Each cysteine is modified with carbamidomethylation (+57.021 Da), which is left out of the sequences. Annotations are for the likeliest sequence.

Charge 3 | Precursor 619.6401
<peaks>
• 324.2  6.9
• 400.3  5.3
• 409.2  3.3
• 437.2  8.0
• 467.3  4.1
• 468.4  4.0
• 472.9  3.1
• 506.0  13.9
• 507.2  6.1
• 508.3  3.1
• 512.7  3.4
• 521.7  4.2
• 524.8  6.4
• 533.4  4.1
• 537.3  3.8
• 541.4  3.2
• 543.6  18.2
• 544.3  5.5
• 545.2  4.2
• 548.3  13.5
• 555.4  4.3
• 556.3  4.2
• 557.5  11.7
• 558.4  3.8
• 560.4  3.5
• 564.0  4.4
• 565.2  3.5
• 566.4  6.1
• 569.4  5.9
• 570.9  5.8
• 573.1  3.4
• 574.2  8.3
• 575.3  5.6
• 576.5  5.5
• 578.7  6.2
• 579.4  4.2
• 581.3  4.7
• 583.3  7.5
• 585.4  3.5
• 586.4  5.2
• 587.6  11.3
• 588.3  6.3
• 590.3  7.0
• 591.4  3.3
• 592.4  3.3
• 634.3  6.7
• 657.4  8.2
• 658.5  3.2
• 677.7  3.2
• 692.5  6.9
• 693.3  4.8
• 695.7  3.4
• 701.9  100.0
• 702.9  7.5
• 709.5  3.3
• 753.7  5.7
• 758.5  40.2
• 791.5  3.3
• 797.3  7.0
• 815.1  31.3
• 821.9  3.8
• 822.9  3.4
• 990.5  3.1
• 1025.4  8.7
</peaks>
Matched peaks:
ion	m/z
y14+++	506.0
y15+++	543.6
y11-H2O++	548.3
y11++	557.5
y13++	701.9
y14++	758.5
y15++	815.1
y10-NH3	1025.4
Putative peptide: EVLLCEAGTDATLAHEK, probability 90%
Elemental formula: C78H129N21O29S | Share of listed intensity explained: 46% | Cleavages seen: 4 of 16 | Residues whose order the peaks leave open: E1-V2, C5-E6, A7-K17

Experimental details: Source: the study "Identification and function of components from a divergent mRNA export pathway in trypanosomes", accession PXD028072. Taxon: Trypanosoma cruzi Dm28c. Sample details: strain: Dm28c; treatment: pull-down bait TcSub2. The digesting enzyme was trypsin. The peptides were measured on LTQ Orbitrap XL ETD. MS2 resolution: low (0.5 m/z tolerance).